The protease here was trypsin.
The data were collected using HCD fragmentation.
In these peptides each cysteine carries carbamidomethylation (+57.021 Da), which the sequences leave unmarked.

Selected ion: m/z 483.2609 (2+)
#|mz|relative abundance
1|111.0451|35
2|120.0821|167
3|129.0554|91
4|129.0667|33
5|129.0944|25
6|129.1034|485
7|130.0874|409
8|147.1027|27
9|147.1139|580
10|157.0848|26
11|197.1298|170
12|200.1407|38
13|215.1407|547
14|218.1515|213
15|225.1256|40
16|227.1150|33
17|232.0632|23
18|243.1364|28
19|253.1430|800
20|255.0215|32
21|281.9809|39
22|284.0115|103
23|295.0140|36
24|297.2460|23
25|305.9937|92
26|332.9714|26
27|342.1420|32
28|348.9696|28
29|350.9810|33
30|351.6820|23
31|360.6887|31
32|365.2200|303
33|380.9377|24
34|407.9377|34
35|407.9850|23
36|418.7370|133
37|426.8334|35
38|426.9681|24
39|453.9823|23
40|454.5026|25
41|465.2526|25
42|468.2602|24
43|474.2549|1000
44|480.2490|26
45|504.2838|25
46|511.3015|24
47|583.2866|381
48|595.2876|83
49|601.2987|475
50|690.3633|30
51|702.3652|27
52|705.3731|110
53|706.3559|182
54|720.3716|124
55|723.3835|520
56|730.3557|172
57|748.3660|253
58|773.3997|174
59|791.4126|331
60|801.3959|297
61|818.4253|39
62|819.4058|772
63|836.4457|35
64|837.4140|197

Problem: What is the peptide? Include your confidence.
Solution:
  EISRDFAK 99%

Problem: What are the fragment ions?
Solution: {"imm(F)": 120.0821, "y1-18": 129.1034, "y1-17": 130.0874, "y1": 147.1139, "y2-18": 200.1407, "a2": 215.1407, "y2": 218.1515, "b2-18": 225.1256, "b2": 243.1364, "y3": 365.2200, "y7(2+)": 418.7370, "b4-18": 468.2602, "p-18(2+)": 474.2549, "y4": 480.2490, "b5-18": 583.2866, "b5": 601.2987, "y6-18": 705.3731, "y6-17": 706.3559, "a6": 720.3716, "y6": 723.3835, "b6-18": 730.3557, "b6": 748.3660, "a7": 791.4126, "b7-18": 801.3959, "b7": 819.4058}